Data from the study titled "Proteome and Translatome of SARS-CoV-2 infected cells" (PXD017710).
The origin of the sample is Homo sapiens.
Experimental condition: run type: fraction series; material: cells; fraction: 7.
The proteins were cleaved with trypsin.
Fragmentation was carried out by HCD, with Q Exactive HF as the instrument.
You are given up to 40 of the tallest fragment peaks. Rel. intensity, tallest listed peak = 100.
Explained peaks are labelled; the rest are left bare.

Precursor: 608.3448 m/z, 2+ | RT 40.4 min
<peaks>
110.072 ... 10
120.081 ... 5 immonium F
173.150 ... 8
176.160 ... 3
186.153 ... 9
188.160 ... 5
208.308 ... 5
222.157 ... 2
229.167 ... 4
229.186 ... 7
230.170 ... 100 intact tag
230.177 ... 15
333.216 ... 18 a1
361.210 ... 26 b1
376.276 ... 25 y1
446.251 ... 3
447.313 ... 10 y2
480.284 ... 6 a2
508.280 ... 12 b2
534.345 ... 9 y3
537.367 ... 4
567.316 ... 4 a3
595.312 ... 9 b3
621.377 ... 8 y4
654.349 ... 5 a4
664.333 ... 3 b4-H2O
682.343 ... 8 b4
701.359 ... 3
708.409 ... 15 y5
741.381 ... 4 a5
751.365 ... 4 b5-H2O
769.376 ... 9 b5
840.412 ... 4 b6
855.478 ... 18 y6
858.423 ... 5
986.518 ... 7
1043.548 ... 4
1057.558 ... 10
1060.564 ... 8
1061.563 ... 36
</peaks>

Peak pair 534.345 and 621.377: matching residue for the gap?
Difference 87.032, in line with serine (S) (residue mass 87.032).

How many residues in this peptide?
Residue count: 7.

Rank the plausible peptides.
[TMT6plex]-MFSSSAK[TMT6plex] [high, 99%]

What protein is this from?
Small ribosomal subunit protein eS7 (RPS7, P62081), residues 1 to 7.

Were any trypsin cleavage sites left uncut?
Missed sites: 0.

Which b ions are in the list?
b1, b2, b3, b4, b5 and b6.

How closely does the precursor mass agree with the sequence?
Expected m/z 608.3440; deviation +1.3 ppm.